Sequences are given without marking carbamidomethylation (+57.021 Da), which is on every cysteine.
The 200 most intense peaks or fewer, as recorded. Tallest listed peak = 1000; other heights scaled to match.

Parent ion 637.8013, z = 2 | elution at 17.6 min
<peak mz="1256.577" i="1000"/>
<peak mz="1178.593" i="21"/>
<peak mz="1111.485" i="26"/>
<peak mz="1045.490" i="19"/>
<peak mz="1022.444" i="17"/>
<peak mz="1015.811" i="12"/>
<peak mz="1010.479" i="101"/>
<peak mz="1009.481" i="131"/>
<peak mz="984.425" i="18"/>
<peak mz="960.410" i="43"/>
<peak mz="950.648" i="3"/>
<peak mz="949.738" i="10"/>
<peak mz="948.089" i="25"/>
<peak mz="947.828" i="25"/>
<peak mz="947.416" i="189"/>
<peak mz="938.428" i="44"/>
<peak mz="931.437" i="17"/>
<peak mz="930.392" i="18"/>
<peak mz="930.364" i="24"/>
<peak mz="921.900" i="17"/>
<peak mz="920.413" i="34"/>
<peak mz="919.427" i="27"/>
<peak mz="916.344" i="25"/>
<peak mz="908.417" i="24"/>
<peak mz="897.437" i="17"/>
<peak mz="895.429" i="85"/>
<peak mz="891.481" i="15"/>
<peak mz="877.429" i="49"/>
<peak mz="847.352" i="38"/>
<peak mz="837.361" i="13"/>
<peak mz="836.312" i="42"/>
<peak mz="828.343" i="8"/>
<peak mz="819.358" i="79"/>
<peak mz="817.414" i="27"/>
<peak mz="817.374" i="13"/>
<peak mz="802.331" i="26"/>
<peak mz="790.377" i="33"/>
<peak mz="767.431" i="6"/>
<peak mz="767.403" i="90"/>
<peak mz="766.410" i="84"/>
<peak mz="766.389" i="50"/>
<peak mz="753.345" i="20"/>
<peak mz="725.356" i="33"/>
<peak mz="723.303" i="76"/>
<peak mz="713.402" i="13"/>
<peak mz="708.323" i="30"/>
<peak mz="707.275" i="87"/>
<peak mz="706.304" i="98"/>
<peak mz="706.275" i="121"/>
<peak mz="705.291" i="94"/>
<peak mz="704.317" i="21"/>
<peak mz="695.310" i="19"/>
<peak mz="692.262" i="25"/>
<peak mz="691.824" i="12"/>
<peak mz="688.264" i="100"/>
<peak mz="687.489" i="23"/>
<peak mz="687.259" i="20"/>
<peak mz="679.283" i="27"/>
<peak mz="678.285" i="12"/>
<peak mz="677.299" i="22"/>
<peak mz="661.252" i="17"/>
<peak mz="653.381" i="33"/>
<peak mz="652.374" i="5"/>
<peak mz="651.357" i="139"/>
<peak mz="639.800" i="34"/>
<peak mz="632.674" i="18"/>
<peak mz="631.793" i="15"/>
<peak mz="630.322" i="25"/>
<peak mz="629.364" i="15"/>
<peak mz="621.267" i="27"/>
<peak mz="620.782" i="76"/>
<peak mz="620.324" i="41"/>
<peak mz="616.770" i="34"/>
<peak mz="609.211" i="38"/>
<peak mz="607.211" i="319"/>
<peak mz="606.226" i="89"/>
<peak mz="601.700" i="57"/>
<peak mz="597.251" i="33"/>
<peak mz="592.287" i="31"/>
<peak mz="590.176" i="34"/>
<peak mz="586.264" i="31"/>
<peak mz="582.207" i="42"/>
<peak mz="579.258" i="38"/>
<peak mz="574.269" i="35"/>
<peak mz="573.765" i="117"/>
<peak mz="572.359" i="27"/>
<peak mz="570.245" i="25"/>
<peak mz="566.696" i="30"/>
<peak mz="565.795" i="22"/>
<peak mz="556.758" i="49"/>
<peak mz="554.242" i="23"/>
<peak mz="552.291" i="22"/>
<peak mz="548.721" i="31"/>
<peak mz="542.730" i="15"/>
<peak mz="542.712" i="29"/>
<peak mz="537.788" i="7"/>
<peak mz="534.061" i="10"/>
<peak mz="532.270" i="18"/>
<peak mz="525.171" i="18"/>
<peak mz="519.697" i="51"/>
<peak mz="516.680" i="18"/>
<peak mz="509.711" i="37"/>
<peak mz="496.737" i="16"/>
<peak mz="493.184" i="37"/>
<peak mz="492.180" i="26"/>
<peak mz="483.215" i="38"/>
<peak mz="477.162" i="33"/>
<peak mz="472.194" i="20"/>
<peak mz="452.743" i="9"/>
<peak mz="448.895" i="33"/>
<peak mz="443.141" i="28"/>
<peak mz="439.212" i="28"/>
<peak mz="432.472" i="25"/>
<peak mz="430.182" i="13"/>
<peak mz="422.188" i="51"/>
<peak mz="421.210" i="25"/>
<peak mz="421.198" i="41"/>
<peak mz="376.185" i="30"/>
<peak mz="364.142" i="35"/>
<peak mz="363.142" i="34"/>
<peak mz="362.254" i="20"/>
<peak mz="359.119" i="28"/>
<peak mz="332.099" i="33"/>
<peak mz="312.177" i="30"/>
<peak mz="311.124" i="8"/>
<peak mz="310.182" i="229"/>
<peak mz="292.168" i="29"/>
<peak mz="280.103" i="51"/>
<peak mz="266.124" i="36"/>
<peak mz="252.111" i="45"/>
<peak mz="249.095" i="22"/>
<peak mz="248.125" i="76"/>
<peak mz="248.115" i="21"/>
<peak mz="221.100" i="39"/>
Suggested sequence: QHNEDVLEYK
How sure: 99%
Molecular formula: C55H83N15O20 | Monoisotopic mass: 1273.5939 Da | Explained intensity: 37% | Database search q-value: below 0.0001 | Order not shown by the fragments: Y9-K10
Annotated peaks:
ion	m/z
b2-H2O	248.115
b2-NH3	249.095
b2	266.124
y2	310.182
internal NED	359.119
b3-NH3	363.142
y3-H2O	421.210
y3-NH3	422.188
y3	439.212
b8++	483.215
b4-NH3	492.180
y8-NH3++	496.737
y4	552.291
y9++	573.765
y9++ isotope	574.269
b5-H2O	606.226
b5-NH3	607.211
y5	651.357
b6-H2O	705.291
b6-NH3	706.275
b6-NH3 isotope	707.275
b6	723.303
y6	766.389
b7-NH3	819.358
y7-H2O	877.429
y7	895.429
b8-H2O	947.416
y8	1009.481
y8 isotope	1010.479
b9-NH3	1111.485

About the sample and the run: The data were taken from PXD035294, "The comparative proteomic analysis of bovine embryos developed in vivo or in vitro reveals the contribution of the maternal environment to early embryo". Source species: Bos taurus. Sample details: material: pool of 4 embryos; time: 8-12 cell stage. The protein sample was treated with trypsin for digestion. The peptides were measured on timsTOF.